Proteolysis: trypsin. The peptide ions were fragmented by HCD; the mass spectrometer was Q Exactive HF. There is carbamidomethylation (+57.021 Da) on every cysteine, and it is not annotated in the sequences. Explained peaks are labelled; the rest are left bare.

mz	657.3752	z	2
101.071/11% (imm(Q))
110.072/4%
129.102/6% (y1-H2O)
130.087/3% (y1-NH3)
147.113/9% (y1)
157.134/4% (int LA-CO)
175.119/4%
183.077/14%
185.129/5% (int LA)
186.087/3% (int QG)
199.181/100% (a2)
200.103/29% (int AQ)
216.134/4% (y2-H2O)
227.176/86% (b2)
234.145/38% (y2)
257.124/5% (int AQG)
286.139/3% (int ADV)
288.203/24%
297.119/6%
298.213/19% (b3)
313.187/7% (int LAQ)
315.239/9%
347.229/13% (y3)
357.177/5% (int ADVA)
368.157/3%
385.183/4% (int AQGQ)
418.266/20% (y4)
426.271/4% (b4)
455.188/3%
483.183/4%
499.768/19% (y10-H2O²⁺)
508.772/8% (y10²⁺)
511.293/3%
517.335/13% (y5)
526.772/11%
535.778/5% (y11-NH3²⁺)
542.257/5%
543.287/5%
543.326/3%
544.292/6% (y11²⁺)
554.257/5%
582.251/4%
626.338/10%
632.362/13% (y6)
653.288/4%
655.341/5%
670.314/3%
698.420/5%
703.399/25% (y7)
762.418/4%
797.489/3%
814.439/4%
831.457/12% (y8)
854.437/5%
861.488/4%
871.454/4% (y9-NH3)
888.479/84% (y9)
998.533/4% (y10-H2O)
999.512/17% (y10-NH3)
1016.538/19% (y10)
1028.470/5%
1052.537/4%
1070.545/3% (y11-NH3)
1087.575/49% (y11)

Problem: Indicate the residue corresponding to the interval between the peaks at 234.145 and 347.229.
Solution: The two peaks differ by 113.084; this matches leucine or isoleucine (L/I), residue mass 113.084.

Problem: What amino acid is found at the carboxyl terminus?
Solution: Lysine, i.e. K.

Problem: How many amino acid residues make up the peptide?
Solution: A total of 13 residues.

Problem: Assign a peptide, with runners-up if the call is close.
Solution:
1. LLAQGQADVAISK | 99%

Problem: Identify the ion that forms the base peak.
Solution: The ion observed at m/z 199.181 is a2. It represents the first 2 residues (LL), charge 1+, minus CO.

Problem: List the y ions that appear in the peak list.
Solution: y1, y2, y3, y4, y5, y6, y7, y8, y9, y10 and y11.

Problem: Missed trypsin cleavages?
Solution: Missed sites: 0.